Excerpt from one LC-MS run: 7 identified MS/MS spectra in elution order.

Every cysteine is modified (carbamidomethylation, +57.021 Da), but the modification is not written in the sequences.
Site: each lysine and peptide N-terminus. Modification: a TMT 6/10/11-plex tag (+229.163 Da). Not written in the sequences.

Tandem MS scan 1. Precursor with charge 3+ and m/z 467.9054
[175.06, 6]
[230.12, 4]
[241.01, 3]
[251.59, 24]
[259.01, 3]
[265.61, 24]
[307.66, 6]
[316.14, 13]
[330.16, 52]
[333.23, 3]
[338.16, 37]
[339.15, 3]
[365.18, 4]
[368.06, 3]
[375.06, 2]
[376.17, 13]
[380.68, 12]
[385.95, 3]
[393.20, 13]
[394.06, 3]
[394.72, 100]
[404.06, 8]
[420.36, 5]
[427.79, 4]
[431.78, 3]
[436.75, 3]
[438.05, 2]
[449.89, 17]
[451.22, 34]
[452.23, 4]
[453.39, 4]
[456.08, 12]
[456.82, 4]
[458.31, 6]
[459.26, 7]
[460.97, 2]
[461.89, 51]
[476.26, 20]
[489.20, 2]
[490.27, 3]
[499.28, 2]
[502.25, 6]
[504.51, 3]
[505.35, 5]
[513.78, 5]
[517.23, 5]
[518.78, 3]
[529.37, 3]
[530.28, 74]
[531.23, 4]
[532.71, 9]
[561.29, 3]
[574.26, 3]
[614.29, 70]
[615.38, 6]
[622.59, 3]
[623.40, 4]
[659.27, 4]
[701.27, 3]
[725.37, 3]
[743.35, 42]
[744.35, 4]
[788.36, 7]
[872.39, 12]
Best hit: YHEEYLYR (prob. 99%)
Mods: only the fixed ones
Molecular formula: C63[13C]4H93N14[15N]O18
Precursor mass error: +1.2 ppm
Protein match: UDP-N-acetylglucosamine transferase subunit ALG13 (ALG13, Q9NP73)
Protein positions: 792-799
Explained peaks:
[175.06, 6] y1
[230.12, 4] ?
[241.01, 3] ?
[251.59, 24] ?
[259.01, 3] ?
[265.61, 24] b2(2+)
[307.66, 6] y4(2+)
[316.14, 13] ?
[330.16, 52] b3(2+)
[333.23, 3] ?
[338.16, 37] y2
[339.15, 3] ?
[365.18, 4] a1
[368.06, 3] ?
[375.06, 2] ?
[376.17, 13] ?
[380.68, 12] ?
[385.95, 3] ?
[393.20, 13] b1
[394.06, 3] b1+i
[394.72, 100] b4(2+)
[404.06, 8] ?
[420.36, 5] ?
[427.79, 4] ?
[431.78, 3] ?
[436.75, 3] y6(2+)
[438.05, 2] ?
[449.89, 17] ?
[451.22, 34] y3
[452.23, 4] y3+i
[453.39, 4] ?
[456.08, 12] ?
[456.82, 4] ?
[458.31, 6] ?
[459.26, 7] ?
[460.97, 2] ?
[461.89, 51] precursor-H2O(3+)
[476.26, 20] b5(2+)
[489.20, 2] ?
[490.27, 3] ?
[499.28, 2] ?
[502.25, 6] a2
[504.51, 3] ?
[505.35, 5] y7(2+)
[513.78, 5] ?
[517.23, 5] ?
[518.78, 3] ?
[529.37, 3] ?
[530.28, 74] b2
[531.23, 4] b2+i
[532.71, 9] b6(2+)
[561.29, 3] ?
[574.26, 3] ?
[614.29, 70] y4 or b7(2+)
[615.38, 6] ?
[622.59, 3] ?
[623.40, 4] ?
[659.27, 4] b3
[701.27, 3] ?
[725.37, 3] ?
[743.35, 42] y5
[744.35, 4] y5+i
[788.36, 7] b4
[872.39, 12] y6

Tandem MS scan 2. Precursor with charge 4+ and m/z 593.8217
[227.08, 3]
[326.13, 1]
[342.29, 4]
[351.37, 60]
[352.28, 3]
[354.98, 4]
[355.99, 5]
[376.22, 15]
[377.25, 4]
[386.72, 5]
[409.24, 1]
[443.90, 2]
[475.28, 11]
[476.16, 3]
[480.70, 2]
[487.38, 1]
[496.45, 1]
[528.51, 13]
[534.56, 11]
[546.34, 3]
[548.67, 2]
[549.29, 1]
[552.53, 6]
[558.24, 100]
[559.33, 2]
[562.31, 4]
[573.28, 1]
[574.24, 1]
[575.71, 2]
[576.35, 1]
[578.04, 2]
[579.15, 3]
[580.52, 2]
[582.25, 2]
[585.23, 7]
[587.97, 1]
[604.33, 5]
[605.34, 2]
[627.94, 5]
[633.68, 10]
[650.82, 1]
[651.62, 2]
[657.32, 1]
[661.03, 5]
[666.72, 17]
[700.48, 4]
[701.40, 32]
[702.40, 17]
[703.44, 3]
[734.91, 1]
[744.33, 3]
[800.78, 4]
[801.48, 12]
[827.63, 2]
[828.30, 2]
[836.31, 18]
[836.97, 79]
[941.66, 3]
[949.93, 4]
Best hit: HLEHAPSPSDVSNAPEVK (prob. 99%)
Mods: only the fixed ones
Molecular formula: C98[13C]8H168N26[15N]2O33
Precursor mass error: +1.7 ppm
Protein match: Lysine-specific demethylase 3A (KDM3A, Q9Y4C1)
Protein positions: 439-456
Explained peaks:
[227.08, 3] ?
[326.13, 1] ?
[342.29, 4] ?
[351.37, 60] y4(2+)
[352.28, 3] ?
[354.98, 4] ?
[355.99, 5] ?
[376.22, 15] y1
[377.25, 4] y1+i
[386.72, 5] y5(2+)
[409.24, 1] ?
[443.90, 2] ?
[475.28, 11] y2
[476.16, 3] y2+i
[480.70, 2] ?
[487.38, 1] ?
[496.45, 1] ?
[528.51, 13] ?
[534.56, 11] b13(3+)
[546.34, 3] ?
[548.67, 2] ?
[549.29, 1] ?
[552.53, 6] ?
[558.24, 100] b14(3+)
[559.33, 2] ?
[562.31, 4] ?
[573.28, 1] ?
[574.24, 1] ?
[575.71, 2] ?
[576.35, 1] ?
[578.04, 2] ?
[579.15, 3] ?
[580.52, 2] ?
[582.25, 2] ?
[585.23, 7] ?
[587.97, 1] ?
[604.33, 5] y3
[605.34, 2] y3+i
[627.94, 5] ?
[633.68, 10] b16(3+)
[650.82, 1] ?
[651.62, 2] ?
[657.32, 1] ?
[661.03, 5] ?
[666.72, 17] b17(3+)
[700.48, 4] b11(2+)
[701.40, 32] y4
[702.40, 17] y4+i
[703.44, 3] ?
[734.91, 1] ?
[744.33, 3] ?
[800.78, 4] b13(2+)
[801.48, 12] ?
[827.63, 2] ?
[828.30, 2] ?
[836.31, 18] b14(2+)
[836.97, 79] ?
[941.66, 3] ?
[949.93, 4] ?

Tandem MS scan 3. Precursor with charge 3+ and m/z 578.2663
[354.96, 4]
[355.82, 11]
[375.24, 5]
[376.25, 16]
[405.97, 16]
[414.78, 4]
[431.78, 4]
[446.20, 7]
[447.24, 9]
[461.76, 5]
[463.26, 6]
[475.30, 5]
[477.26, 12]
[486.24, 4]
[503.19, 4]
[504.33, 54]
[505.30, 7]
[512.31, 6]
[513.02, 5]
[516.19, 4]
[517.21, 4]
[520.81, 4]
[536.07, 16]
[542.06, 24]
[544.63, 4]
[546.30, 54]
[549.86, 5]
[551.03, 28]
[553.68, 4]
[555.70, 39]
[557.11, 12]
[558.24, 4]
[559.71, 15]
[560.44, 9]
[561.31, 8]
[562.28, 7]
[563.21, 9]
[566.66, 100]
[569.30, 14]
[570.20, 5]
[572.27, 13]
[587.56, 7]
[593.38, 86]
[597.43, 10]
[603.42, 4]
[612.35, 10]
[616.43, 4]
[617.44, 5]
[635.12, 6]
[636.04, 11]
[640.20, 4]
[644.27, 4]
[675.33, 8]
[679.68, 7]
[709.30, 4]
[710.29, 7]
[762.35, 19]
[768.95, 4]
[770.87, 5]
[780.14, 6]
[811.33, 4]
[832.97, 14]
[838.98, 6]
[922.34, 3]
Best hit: GEFM(+15.99)TCSNDATVR (prob. 90%)
Mods: oxidation on M4
Molecular formula: C67[13C]4H114N19[15N]O26S2
Precursor mass error: +0.7 ppm
Protein match: WD repeat-containing protein 70 (WDR70, Q9NW82)
Protein positions: 297-309
Explained peaks:
[354.96, 4] ?
[355.82, 11] b4(2+)
[375.24, 5] y3
[376.25, 16] ?
[405.97, 16] ?
[414.78, 4] ?
[431.78, 4] ?
[446.20, 7] y4
[447.24, 9] ?
[461.76, 5] y8(2+)
[463.26, 6] ?
[475.30, 5] ?
[477.26, 12] b6-H2O(2+)
[486.24, 4] ?
[503.19, 4] ?
[504.33, 54] ?
[505.30, 7] ?
[512.31, 6] y9(2+)
[513.02, 5] ?
[516.19, 4] ?
[517.21, 4] ?
[520.81, 4] ?
[536.07, 16] ?
[542.06, 24] ?
[544.63, 4] ?
[546.30, 54] ?
[549.86, 5] ?
[551.03, 28] ?
[553.68, 4] ?
[555.70, 39] ?
[557.11, 12] ?
[558.24, 4] ?
[559.71, 15] ?
[560.44, 9] ?
[561.31, 8] ?
[562.28, 7] ?
[563.21, 9] b3
[566.66, 100] ?
[569.30, 14] ?
[570.20, 5] ?
[572.27, 13] precursor-H2O(3+)
[587.56, 7] ?
[593.38, 86] ?
[597.43, 10] ?
[603.42, 4] ?
[612.35, 10] ?
[616.43, 4] ?
[617.44, 5] ?
[635.12, 6] ?
[636.04, 11] ?
[640.20, 4] ?
[644.27, 4] ?
[675.33, 8] y6
[679.68, 7] ?
[709.30, 4] ?
[710.29, 7] b4
[762.35, 19] y7
[768.95, 4] ?
[770.87, 5] ?
[780.14, 6] ?
[811.33, 4] b5
[832.97, 14] ?
[838.98, 6] ?
[922.34, 3] y8

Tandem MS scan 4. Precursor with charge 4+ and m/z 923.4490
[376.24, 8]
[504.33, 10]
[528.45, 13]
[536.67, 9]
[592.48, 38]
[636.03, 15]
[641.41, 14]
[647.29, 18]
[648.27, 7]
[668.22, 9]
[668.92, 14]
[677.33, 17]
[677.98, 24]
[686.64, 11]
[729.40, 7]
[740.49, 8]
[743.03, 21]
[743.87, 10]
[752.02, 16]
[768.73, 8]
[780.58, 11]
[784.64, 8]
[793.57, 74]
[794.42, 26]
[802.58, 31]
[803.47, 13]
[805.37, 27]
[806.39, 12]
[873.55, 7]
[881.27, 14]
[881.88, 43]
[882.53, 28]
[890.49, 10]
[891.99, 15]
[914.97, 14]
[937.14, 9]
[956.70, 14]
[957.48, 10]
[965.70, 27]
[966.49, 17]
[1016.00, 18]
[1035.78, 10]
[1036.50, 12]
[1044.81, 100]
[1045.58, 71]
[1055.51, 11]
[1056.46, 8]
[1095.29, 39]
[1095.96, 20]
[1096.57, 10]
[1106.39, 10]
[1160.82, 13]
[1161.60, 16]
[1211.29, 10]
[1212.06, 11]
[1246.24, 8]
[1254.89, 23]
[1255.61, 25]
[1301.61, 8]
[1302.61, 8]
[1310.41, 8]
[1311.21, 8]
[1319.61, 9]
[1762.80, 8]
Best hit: TNSDSALHQSTMTPTQPESFSSGSQDVHQK (prob. 99%)
Mods: only the fixed ones
Molecular formula: C148[13C]8H246N42[15N]2O57S
Precursor mass error: +1.0 ppm
Protein match: CREB-regulated transcription coactivator 1 (CRTC1, Q6UUV9)
Protein positions: 149-178
Explained peaks:
[376.24, 8] y1
[504.33, 10] y2
[528.45, 13] b8(2+)
[536.67, 9] ?
[592.48, 38] b9(2+)
[636.03, 15] b10(2+)
[641.41, 14] y3
[647.29, 18] b4
[648.27, 7] b4+i
[668.22, 9] ?
[668.92, 14] ?
[677.33, 17] ?
[677.98, 24] ?
[686.64, 11] b11(2+)
[729.40, 7] ?
[740.49, 8] y4
[743.03, 21] ?
[743.87, 10] ?
[752.02, 16] b12(2+)
[768.73, 8] ?
[780.58, 11] ?
[784.64, 8] ?
[793.57, 74] b13-H2O(2+)
[794.42, 26] ?
[802.58, 31] b13(2+)
[803.47, 13] ?
[805.37, 27] b6
[806.39, 12] b6+i
[873.55, 7] y22-H2O(3+)
[881.27, 14] ?
[881.88, 43] y14(2+)
[882.53, 28] ?
[890.49, 10] a7
[891.99, 15] ?
[914.97, 14] ?
[937.14, 9] ?
[956.70, 14] b16-H2O(2+)
[957.48, 10] ?
[965.70, 27] b16(2+)
[966.49, 17] ?
[1016.00, 18] ?
[1035.78, 10] ?
[1036.50, 12] ?
[1044.81, 100] y17(2+)
[1045.58, 71] ?
[1055.51, 11] b8
[1056.46, 8] b8+i
[1095.29, 39] y18(2+)
[1095.96, 20] ?
[1096.57, 10] ?
[1106.39, 10] ?
[1160.82, 13] y19(2+)
[1161.60, 16] ?
[1211.29, 10] y20(2+)
[1212.06, 11] ?
[1246.24, 8] ?
[1254.89, 23] y21(2+)
[1255.61, 25] ?
[1301.61, 8] y10
[1302.61, 8] y10+i
[1310.41, 8] ?
[1311.21, 8] b23(2+)
[1319.61, 9] ?
[1762.80, 8] ?

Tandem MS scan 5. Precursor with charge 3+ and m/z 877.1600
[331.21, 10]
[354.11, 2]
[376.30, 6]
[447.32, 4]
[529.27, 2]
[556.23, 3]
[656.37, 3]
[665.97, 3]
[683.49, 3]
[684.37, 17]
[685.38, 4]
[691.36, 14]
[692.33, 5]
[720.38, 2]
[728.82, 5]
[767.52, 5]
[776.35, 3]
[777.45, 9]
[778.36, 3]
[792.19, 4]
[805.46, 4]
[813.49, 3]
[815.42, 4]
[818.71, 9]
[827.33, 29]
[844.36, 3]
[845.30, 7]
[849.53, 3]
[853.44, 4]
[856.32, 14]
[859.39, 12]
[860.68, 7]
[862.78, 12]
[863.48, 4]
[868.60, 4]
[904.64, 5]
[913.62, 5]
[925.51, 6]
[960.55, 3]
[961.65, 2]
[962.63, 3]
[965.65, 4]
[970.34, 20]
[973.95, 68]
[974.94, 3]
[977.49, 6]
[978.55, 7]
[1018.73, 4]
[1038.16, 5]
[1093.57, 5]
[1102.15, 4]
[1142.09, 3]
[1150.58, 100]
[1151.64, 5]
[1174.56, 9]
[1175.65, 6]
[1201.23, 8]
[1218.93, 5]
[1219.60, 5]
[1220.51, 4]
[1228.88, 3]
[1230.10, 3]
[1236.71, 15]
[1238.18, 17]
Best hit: TPQQPPVPPQRPMAALPPPPAGR (prob. 99%)
Mods: only the fixed ones
Molecular formula: C116[13C]4H194N33[15N]O30S
Precursor mass error: +2.1 ppm
Protein match: Lymphocyte cytosolic protein 2 (LCP2, Q13094)
Protein positions: 182-204
Explained peaks:
[331.21, 10] b1
[354.11, 2] ?
[376.30, 6] ?
[447.32, 4] ?
[529.27, 2] ?
[556.23, 3] b3
[656.37, 3] ?
[665.97, 3] y13(2+)
[683.49, 3] ?
[684.37, 17] b4
[685.38, 4] b4+i
[691.36, 14] y7
[692.33, 5] y7+i
[720.38, 2] ?
[728.82, 5] ?
[767.52, 5] ?
[776.35, 3] ?
[777.45, 9] ?
[778.36, 3] ?
[792.19, 4] ?
[805.46, 4] ?
[813.49, 3] ?
[815.42, 4] ?
[818.71, 9] ?
[827.33, 29] y16(2+)
[844.36, 3] ?
[845.30, 7] ?
[849.53, 3] ?
[853.44, 4] ?
[856.32, 14] ?
[859.39, 12] ?
[860.68, 7] ?
[862.78, 12] ?
[863.48, 4] ?
[868.60, 4] ?
[904.64, 5] ?
[913.62, 5] b15(2+)
[925.51, 6] ?
[960.55, 3] b7-NH3
[961.65, 2] b7-NH3+i
[962.63, 3] ?
[965.65, 4] ?
[970.34, 20] b16(2+)
[973.95, 68] y19(2+)
[974.94, 3] ?
[977.49, 6] b7
[978.55, 7] ?
[1018.73, 4] b17(2+)
[1038.16, 5] ?
[1093.57, 5] ?
[1102.15, 4] ?
[1142.09, 3] ?
[1150.58, 100] y22(2+)
[1151.64, 5] ?
[1174.56, 9] y12
[1175.65, 6] y12+i
[1201.23, 8] ?
[1218.93, 5] ?
[1219.60, 5] ?
[1220.51, 4] ?
[1228.88, 3] ?
[1230.10, 3] ?
[1236.71, 15] ?
[1238.18, 17] ?

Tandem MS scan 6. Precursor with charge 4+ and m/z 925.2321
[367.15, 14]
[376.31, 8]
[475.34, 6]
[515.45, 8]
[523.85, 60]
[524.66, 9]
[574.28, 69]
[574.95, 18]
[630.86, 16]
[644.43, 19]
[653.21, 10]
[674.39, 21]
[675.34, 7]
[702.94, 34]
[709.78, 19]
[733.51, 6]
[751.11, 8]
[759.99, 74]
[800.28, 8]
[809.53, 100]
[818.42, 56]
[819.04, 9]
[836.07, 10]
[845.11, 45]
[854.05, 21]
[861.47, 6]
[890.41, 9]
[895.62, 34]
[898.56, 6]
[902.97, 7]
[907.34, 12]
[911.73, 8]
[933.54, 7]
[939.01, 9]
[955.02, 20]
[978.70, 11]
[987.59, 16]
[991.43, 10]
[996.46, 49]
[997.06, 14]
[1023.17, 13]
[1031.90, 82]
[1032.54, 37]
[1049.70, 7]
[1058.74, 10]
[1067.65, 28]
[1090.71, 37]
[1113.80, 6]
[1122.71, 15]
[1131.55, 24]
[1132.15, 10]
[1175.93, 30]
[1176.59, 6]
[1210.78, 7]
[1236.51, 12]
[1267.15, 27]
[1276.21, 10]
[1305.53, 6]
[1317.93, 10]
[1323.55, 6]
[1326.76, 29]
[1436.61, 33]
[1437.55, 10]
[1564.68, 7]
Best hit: ICEEETGSTSIQAADSTAVNGSITPTDKK (prob. 99%)
Mods: only the fixed ones
Molecular formula: C146[13C]12H264N37[15N]3O58S
Precursor mass error: +0.6 ppm
Protein match: Cytokine-like nuclear factor N-PAC (GLYR1, Q49A26)
Protein positions: 241-269
Explained peaks:
[367.15, 14] ?
[376.31, 8] y1
[475.34, 6] ?
[515.45, 8] ?
[523.85, 60] y5(2+)
[524.66, 9] ?
[574.28, 69] y6(2+)
[574.95, 18] ?
[630.86, 16] y7(2+)
[644.43, 19] ?
[653.21, 10] ?
[674.39, 21] y8(2+)
[675.34, 7] ?
[702.94, 34] y9(2+)
[709.78, 19] ?
[733.51, 6] y2
[751.11, 8] ?
[759.99, 74] y10(2+)
[800.28, 8] ?
[809.53, 100] y11(2+)
[818.42, 56] b13(2+)
[819.04, 9] ?
[836.07, 10] ?
[845.11, 45] b14-H2O(2+) or y12(2+)
[854.05, 21] b14(2+)
[861.47, 6] ?
[890.41, 9] b5
[895.62, 34] y13(2+)
[898.56, 6] ?
[902.97, 7] ?
[907.34, 12] ?
[911.73, 8] b15(2+)
[933.54, 7] ?
[939.01, 9] y14(2+)
[955.02, 20] b16(2+)
[978.70, 11] ?
[987.59, 16] y15-H2O(2+)
[991.43, 10] b6
[996.46, 49] y15(2+) or b17-H2O(2+)
[997.06, 14] ?
[1023.17, 13] y26(3+) or y16-H2O(2+)
[1031.90, 82] ?
[1032.54, 37] y16(2+)
[1049.70, 7] ?
[1058.74, 10] y17-H2O(2+)
[1067.65, 28] y17(2+)
[1090.71, 37] b19(2+)
[1113.80, 6] ?
[1122.71, 15] y18-H2O(2+)
[1131.55, 24] y18(2+)
[1132.15, 10] ?
[1175.93, 30] b21(2+)
[1176.59, 6] ?
[1210.78, 7] b22-H2O(2+)
[1236.51, 12] b9
[1267.15, 27] b23-H2O(2+)
[1276.21, 10] b23(2+)
[1305.53, 6] b10-H2O
[1317.93, 10] ?
[1323.55, 6] b10
[1326.76, 29] b24(2+)
[1436.61, 33] b11
[1437.55, 10] b11+i
[1564.68, 7] b12

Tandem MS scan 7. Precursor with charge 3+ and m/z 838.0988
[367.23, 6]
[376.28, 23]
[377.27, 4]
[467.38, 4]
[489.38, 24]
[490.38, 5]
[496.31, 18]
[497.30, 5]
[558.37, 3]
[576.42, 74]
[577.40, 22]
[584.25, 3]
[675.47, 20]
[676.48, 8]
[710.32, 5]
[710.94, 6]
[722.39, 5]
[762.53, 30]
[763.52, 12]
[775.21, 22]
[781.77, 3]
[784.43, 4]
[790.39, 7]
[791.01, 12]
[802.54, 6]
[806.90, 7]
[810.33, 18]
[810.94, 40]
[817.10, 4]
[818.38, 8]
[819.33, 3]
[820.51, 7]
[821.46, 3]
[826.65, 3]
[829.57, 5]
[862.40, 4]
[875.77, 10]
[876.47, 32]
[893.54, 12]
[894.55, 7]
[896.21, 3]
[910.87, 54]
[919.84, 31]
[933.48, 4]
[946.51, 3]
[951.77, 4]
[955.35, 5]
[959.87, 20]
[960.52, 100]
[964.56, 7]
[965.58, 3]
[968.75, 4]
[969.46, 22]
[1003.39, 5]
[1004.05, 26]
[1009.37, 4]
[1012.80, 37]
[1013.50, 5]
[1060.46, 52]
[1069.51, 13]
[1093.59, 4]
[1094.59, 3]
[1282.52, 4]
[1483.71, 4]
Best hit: HEPENPPPYEEAMSVSLK (prob. 99%)
Mods: only the fixed ones
Molecular formula: C106[13C]8H176N24[15N]2O35S
Precursor mass error: +1.0 ppm
Protein match: Reticulon-4 (RTN4, Q9NQC3)
Protein positions: 651-668
Explained peaks:
[367.23, 6] b1
[376.28, 23] y1
[377.27, 4] y1+i
[467.38, 4] b6(2+)
[489.38, 24] y2
[490.38, 5] y2+i
[496.31, 18] b2
[497.30, 5] b2+i
[558.37, 3] y3-H2O
[576.42, 74] y3
[577.40, 22] y3+i
[584.25, 3] ?
[675.47, 20] y4
[676.48, 8] y4+i
[710.32, 5] b10(2+)
[710.94, 6] ?
[722.39, 5] b4
[762.53, 30] y5
[763.52, 12] y5+i
[775.21, 22] b11(2+)
[781.77, 3] ?
[784.43, 4] ?
[790.39, 7] y12(2+)
[791.01, 12] ?
[802.54, 6] ?
[806.90, 7] ?
[810.33, 18] b12(2+)
[810.94, 40] ?
[817.10, 4] ?
[818.38, 8] b5-H2O
[819.33, 3] ?
[820.51, 7] ?
[821.46, 3] ?
[826.65, 3] ?
[829.57, 5] ?
[862.40, 4] ?
[875.77, 10] b13(2+)
[876.47, 32] ?
[893.54, 12] y6
[894.55, 7] y6+i
[896.21, 3] y14(2+)
[910.87, 54] b14-NH3(2+) or b14-H2O(2+)
[919.84, 31] b14(2+)
[933.48, 4] b6
[946.51, 3] y7-H2O
[951.77, 4] ?
[955.35, 5] ?
[959.87, 20] ?
[960.52, 100] y15(2+)
[964.56, 7] y7
[965.58, 3] y7+i
[968.75, 4] ?
[969.46, 22] ?
[1003.39, 5] ?
[1004.05, 26] ?
[1009.37, 4] ?
[1012.80, 37] b16(2+)
[1013.50, 5] b7-NH3
[1060.46, 52] b17-NH3(2+) or b17-H2O(2+)
[1069.51, 13] b17(2+)
[1093.59, 4] y8
[1094.59, 3] y8+i
[1282.52, 4] ?
[1483.71, 4] ?

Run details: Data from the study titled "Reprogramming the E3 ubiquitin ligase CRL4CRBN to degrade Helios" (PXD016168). This one is from Homo sapiens. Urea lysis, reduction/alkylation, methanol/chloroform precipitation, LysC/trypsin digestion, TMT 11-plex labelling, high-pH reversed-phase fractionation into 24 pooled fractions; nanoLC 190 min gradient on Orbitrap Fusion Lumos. Experimental condition: run type: fraction series; strain: Jurkat; material: cells; health: T-cell acute lymphoblastic leukemia cell line; time: 4 hours; tmt channels: vehicle (DMSO) x3, ALV1 1 µM, ALV2 1 µM; fraction: 5. The enzyme used for digestion was trypsin. The fragmentation method was CID, and the measurements were made on Orbitrap Fusion Lumos. Fragment masses are of low resolution, good to about 0.5 m/z.